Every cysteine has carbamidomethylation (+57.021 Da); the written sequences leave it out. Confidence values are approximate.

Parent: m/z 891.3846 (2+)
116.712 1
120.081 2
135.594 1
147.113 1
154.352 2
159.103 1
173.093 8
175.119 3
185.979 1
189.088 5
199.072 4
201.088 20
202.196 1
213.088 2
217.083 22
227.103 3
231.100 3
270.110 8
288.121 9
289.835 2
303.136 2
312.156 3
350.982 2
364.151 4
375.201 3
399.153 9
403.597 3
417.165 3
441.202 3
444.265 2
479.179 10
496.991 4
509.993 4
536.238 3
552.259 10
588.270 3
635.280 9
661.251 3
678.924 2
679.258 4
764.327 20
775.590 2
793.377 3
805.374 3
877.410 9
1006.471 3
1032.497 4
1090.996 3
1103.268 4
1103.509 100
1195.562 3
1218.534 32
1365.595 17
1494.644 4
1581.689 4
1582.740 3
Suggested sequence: AESEFDPEIEMEAER (99%)
Mods: none
Formula: C74H112N18O31S
Precursor error: +4.8 ppm
Explained intensity: 82%
Bonds covered: 10 of 14
Protein match: Tripartite motif-containing protein 44 (TRIM44, Q96DX7)
Protein positions: 159-173
Organism: Homo sapiens
Residues whose order the peaks leave open: A1-E2, P7-E8, M11-E12, A13-E14
Assigned peaks: 120.08 = F immonium, 173.09 = a2, 175.12 = y1, 189.09 = int(ES-CO), 199.07 = int(ES-H2O), 201.09 = b2, 213.09 = int(DP), 217.08 = int(ES), 227.10 = int(PE), 270.11 = b3-H2O, 288.12 = b3, 364.15 = int(SEF), 375.20 = y3, 399.15 = b4-H2O, 417.17 = b4, 479.18 = int(SEFD), 552.26 = y9^2, 635.28 = y5, 661.25 = b6-H2O, 679.26 = b6, 764.33 = y6, 877.41 = y7, 1103.51 = y9, 1218.53 = y10, 1365.60 = y11, 1494.64 = y12, 1581.69 = y13

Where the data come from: The sample analysed here came from Homo sapiens. Method used for fragmentation: HCD.